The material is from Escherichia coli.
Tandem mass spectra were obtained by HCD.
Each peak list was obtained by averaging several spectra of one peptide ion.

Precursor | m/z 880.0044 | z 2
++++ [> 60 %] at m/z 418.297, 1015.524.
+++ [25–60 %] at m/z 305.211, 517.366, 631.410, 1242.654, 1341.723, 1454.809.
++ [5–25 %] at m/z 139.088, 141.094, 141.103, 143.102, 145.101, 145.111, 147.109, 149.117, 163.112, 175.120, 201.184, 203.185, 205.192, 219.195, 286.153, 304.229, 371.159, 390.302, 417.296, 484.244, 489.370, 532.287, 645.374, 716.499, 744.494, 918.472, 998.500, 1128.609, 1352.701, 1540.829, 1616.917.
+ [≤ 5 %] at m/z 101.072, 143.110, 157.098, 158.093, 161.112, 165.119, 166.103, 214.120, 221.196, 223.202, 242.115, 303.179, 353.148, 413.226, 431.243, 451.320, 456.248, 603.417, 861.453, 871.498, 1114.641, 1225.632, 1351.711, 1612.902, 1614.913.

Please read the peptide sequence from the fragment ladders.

Charge 2+ and m/z 880.0044 put the neutral mass of the precursor at 1757.994 Da.

y series, reading in from the C-terminus, initial value water plus a proton (19.018):
y1 175.120: +156.102 = R
y2 303.179: +128.059 = Q
y3 431.243: +128.064 = Q
y4 532.287: +101.044 = T
y5 645.374: +113.087 = L/I
y7 861.453: +216.079 = a gap that could be C + L/I, or D + T, or E + S
y8 918.472: +57.019 = G
y9 1015.524: +97.052 = P
y10 1128.609: +113.085 = L/I
y11 1242.654: +114.045 = N
y12 1341.723: +99.069 = V
Gap from the last y ion to MH+: 417.28 = L/I with the terminal +304.21

In the b series, reading runs from the N-terminus and begins at a proton (1.007):
b1 418.297: +417.290 = L/I with the terminal +304.21
b2 517.366: +99.069 = V
b3 631.410: +114.044 = N
b4 744.494: +113.084 = L/I
b? 1114.641: +370.147 = residues left unassigned

The steps fix [iTRAQ8plex]-LVNLPG(216.079 Da)LTQQR, where a mass stands for residues that they leave open. Each L may be isoleucine.

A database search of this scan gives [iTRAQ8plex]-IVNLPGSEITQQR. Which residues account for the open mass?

Gap 216.079 -> SE (216.075)
Calculated mass 1757.994 Da; observed 1757.994 Da.

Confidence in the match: confident
Identified fragments: 101.072 -> immonium Q, 158.093 -> y1-NH3, 175.120 -> y1, 214.120 -> internal-VN, 242.115 -> internal-PGS, 286.153 -> y2-NH3, 303.179 -> y2, 305.211 -> cleaved tag, 371.159 -> internal-PGSE, 390.302 -> a1, 413.226 -> y3-H2O, 418.297 -> b1, 431.243 -> y3, 484.244 -> internal-PGSEI, 489.370 -> a2, 517.366 -> b2, 532.287 -> y4, 603.417 -> a3, 631.410 -> b3, 645.374 -> y5, 716.499 -> a4, 744.494 -> b4, 861.453 -> y7, 871.498 -> precursor-NH3^2, 918.472 -> y8, 998.500 -> y9-NH3, 1015.524 -> y9, 1114.641 -> b8, 1128.609 -> y10, 1225.632 -> y11-NH3, 1242.654 -> y11, 1341.723 -> y12